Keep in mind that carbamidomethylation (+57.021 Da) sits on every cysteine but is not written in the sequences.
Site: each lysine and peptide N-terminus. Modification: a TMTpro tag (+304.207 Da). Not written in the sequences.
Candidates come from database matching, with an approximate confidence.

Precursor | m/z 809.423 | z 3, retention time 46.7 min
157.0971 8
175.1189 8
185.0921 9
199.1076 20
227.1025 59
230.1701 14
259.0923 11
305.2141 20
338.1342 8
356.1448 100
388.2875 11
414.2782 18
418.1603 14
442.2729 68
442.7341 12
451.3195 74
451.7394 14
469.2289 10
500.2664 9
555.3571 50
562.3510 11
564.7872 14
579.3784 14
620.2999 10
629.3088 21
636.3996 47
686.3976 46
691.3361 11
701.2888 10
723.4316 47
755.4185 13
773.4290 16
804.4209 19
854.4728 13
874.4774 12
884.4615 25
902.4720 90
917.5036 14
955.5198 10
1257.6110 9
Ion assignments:
451.3195 → y1+
579.3784 → y2+
636.3996 → y3+
723.4316 → y4+
854.4728 → y5+
955.5198 → y6+
442.2729 → b1+
555.3571 → b2+
686.3976 → b3+
773.4290 → b4+
902.4720 → b5+
451.7394 → b5++
500.2664 → b6++
564.7872 → b7++
1257.6110 → b8+
629.3088 → b8++
562.3510 → y2-NH3+
755.4185 → b4-H2O+
884.4615 → b5-H2O+
442.7341 → b5-H2O++
620.2999 → b8-H2O++
414.2782 → a1+
874.4774 → a5+
199.1076 → EP-CO internal
227.1025 → EP internal
259.0923 → EE internal
338.1342 → EPE-H2O internal
356.1448 → EPE internal
469.2289 → PEEI internal
305.2141 → whole tag
Peptide matches: {"HIMSEPEEITTMSGQK": 0.99}
PTMs: only the fixed ones | Calculated mass: 2425.2478 Da | Species: Rattus norvegicus | Measured neutral mass: 2425.247 Da

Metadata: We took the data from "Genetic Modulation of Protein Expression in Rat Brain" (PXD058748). Sample from Rattus norvegicus. The sample: material: whole brain. Digested with trypsin. The peptide ions were fragmented by HCD; the mass spectrometer was Orbitrap Fusion.